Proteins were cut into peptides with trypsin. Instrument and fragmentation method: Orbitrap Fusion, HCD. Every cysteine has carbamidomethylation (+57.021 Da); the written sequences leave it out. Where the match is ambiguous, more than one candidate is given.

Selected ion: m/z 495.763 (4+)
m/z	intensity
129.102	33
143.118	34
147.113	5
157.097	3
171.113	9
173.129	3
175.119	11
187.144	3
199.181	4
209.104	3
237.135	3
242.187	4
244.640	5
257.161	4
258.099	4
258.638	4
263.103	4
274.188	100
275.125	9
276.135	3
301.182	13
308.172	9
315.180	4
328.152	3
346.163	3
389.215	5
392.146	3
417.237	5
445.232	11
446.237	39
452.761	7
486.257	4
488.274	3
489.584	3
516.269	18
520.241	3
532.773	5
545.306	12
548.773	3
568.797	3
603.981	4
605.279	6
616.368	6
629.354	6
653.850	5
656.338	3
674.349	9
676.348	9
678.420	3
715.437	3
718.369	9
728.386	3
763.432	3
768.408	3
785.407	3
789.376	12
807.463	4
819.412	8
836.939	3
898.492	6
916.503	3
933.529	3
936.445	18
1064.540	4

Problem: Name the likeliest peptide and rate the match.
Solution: AVHHALSSLKFDEVGDVR
Est. probability: 0.99

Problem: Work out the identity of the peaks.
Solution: 129.10: int VG-CO; 143.12: a2; 157.10: int VG; 171.11: b2; 175.12: y1; 209.10: int HA; 237.14: int VH; 242.19: int LK; 257.16: y2-NH3; 258.64: b5++; 263.10: int FD; 274.19: y2; 275.13: int HH; 308.17: b3; 315.18: b6++; 346.16: int HHA; 389.22: y3; 392.15: int FDE; 417.24: a4; 445.23: b4; 446.24: y4; 488.27: a5; 516.27: b5; 520.24: int KFDE; 532.77: y9++; 545.31: y5; 603.98: y16+++; 629.35: b6; 653.85: b12++; 656.34: y6-H2O; 674.35: y6; 676.35: y12++; 718.37: b13++; 768.41: y14++; 785.41: b8-H2O; 789.38: y7; 836.94: y15++; 898.49: b9-H2O; 916.50: b9; 936.45: y8; 1064.54: y9

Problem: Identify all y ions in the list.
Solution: y1, y2, y3, y4, y5, y6, y7, y8, y9, y12, y14, y15 and y16.